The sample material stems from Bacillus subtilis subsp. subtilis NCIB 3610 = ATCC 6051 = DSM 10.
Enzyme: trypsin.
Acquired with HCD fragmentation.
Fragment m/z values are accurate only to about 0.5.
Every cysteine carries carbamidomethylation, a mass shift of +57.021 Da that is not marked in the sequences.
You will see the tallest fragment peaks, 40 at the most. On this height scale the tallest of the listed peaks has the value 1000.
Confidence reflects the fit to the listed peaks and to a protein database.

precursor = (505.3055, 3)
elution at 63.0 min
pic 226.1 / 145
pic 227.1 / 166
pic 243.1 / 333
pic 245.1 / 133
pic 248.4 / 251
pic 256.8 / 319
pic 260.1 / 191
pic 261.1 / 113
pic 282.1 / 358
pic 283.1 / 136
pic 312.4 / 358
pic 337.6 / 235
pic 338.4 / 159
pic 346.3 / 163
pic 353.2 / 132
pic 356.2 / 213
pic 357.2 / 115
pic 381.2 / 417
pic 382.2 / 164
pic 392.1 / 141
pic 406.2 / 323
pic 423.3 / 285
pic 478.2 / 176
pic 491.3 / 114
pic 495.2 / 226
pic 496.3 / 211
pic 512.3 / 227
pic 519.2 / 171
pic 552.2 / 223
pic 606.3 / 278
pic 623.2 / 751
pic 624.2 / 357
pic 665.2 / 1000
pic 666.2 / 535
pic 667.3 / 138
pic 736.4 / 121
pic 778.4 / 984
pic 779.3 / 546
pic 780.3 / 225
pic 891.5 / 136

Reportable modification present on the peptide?
No reportable modification.

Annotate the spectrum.
260.1 y2 +LK; 423.3 y3 +Y; 552.2 y4 +E; 665.2 y5 +L; 778.4 y6 +I; 891.5 y7 +L; 282.1 b3 +PAI; 381.2 b4 +V; 495.2 b5 +N; 623.2 b6 +Q; 312.4 b6++; 736.4 b7 +L; 243.1 y2-NH3; 406.2 y3-NH3; 478.2 b5-NH3; 606.3 b6-NH3; 353.2 a4; 624.2 b6 M+1; 666.2 y5 M+1; 779.3 y6 M+1

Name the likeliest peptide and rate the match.
1) PAIVNQLILEYLK 99%

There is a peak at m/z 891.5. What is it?
The ion y7 accounts for m/z 891.5: the last 7 residues (LILEYLK), charge 1+.